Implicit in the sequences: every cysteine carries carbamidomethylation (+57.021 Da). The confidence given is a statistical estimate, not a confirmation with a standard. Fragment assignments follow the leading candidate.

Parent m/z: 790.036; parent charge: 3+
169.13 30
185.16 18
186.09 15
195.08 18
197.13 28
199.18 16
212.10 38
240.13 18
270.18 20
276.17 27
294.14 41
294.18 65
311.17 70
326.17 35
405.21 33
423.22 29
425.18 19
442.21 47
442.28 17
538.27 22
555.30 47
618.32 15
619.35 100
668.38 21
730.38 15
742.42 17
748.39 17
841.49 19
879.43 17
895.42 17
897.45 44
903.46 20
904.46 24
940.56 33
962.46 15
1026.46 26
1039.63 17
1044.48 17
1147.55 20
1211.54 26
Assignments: 294.18 [y2] | 423.22 [y3] | 619.35 [y5] | 748.39 [y6] | 895.42 [y7] | 1026.46 [y8] | 1211.54 [y10] | 212.10 [b2] | 311.17 [b3] | 442.21 [b4] | 555.30 [b5] | 668.38 [b6] | 897.45 [b9] | 1044.48 [b10] | 405.21 [y3-H2O] | 730.38 [y6-H2O] | 962.46 [y8-CH4SO] | 1147.55 [y10-CH4SO] | 195.08 [b2-NH3] | 294.14 [b3-NH3] | 425.18 [b4-NH3] | 538.27 [b5-NH3] | 879.43 [b9-H2O] | 169.13 [PV-CO internal] | 186.09 [GQ internal] | 197.13 [PV internal] | 326.17 [EPV internal]
Top hit: NPVMILGDGM(ox)IGQMM(ox)EPVEFK (55%) or NPVMILGDGM(ox)IGQM(ox)MEPVEFK (35%)
The fragments leave the site open.
Protein: 2-oxoglutarate ferredoxin oxidoreductase subunit alpha (SAMN05660923_01080, A0A1H2VD18) | Neutral mass: 2367.086 Da

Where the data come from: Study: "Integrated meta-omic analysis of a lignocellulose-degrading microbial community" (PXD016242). The sample: organism: SEM1b microbial consortium (Ruminiclostridium thermocellum, Coprothermobacter proteolyticus, Methanothermobacter thermautotrophicus and others); material: cells from culture; medium: spruce cellulose medium; time: 13 h. The proteins underwent trypsin digestion. Fragmentation by HCD; spectra measured on Q Exactive.